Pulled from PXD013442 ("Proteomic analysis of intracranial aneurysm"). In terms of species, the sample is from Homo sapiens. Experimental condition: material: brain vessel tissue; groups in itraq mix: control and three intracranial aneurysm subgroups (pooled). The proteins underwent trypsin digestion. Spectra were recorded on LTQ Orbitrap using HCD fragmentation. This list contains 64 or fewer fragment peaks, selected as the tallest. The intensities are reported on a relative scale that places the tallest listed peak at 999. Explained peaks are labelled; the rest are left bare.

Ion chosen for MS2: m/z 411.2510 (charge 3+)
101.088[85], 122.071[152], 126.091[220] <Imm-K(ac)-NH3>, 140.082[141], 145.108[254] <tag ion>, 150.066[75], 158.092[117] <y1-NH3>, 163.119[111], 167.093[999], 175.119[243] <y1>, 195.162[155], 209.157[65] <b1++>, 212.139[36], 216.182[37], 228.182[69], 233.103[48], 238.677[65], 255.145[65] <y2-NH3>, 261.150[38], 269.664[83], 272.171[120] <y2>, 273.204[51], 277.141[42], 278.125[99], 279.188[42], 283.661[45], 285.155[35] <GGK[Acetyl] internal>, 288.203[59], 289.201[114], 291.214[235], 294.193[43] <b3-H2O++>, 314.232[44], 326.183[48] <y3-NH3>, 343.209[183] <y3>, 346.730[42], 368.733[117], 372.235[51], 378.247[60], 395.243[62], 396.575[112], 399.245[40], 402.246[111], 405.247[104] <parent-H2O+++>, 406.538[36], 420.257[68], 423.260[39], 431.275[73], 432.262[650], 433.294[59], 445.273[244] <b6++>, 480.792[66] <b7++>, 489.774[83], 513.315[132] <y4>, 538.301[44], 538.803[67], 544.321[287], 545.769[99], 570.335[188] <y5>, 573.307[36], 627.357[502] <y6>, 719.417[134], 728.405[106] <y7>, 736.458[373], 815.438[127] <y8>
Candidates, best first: {"[iTRAQ4plex]-K[iTRAQ4plex]STGGK[Acetyl]APR": "fairly confident"}
PTMs: an iTRAQ 4-plex tag on the N-terminus, an iTRAQ 4-plex tag on K1 and acetylation on K6; Chemical formula: C47[13C]6H94N16[15N]2O15; Matched intensity: 34%; Bond coverage: 8 of 8